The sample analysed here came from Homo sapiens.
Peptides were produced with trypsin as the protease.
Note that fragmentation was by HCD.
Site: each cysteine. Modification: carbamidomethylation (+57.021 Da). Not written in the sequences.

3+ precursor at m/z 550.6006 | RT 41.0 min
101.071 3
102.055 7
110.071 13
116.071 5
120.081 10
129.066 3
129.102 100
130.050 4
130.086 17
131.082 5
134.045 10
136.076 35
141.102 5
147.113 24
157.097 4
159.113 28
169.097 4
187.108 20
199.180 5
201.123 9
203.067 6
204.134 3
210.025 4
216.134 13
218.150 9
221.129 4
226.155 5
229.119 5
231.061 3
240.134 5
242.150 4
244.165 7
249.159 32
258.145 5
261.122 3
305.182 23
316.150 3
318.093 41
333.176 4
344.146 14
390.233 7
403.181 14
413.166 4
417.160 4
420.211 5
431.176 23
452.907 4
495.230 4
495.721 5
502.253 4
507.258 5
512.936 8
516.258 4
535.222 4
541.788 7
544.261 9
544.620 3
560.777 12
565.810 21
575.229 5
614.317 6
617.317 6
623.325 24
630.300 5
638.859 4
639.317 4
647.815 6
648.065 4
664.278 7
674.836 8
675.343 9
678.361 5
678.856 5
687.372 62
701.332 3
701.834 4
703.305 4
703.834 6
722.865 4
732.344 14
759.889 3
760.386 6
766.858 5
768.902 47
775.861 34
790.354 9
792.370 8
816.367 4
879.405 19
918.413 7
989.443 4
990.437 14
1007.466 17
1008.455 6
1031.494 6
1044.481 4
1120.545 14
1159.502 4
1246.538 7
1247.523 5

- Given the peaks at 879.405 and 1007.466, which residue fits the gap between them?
  For a gap of 128.061, the match is glutamine (Q), with residue mass 128.059.

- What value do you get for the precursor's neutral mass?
  Take the m/z, subtract 1.00728, multiply what remains by 3, and you get 1648.780 Da.

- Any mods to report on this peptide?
  Yes, this peptide has deamidation on N3.

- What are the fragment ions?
  - 218.150: y2 +KA
- 305.182: y3 +S
- 420.211: y4 +D
- 664.278: y6 +ED
- 792.370: y7 +K
- 879.405: y8 +S
- 1007.466: y9 +Q
- 1120.545: y10 +I
- 560.777: y10(2+)
- 617.317: y11(2+) +I
- 674.836: y12(2+) +D
- 732.344: y13(2+) +N(deam)
- 775.861: y14(2+) +S
- 187.108: b2 +VS
- 417.160: b4 +N(deam)D
- 201.123: y2-17
- 403.181: y4-17
- 989.443: y9-18
- 990.437: y9-17
- 495.230: y9-18(2+)
- 495.721: y9-17(2+)
- 766.858: y14-18(2+)
- 169.097: b2-18
- 159.113: a2
- 318.093: internal SN(deam)D
- 344.146: internal N(deam)DI
- 431.176: internal SN(deam)DI
- 101.071: Imm-Q
- 102.055: Imm-E
- 675.343: y12(2+) M+1

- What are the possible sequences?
  VSN(deam)DIIQSKEDDSKA [near certain, 99%]

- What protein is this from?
  Neural cell adhesion molecule 2 (NCAM2, O15394), residues 823 to 837.

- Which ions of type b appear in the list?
  b2 and b4.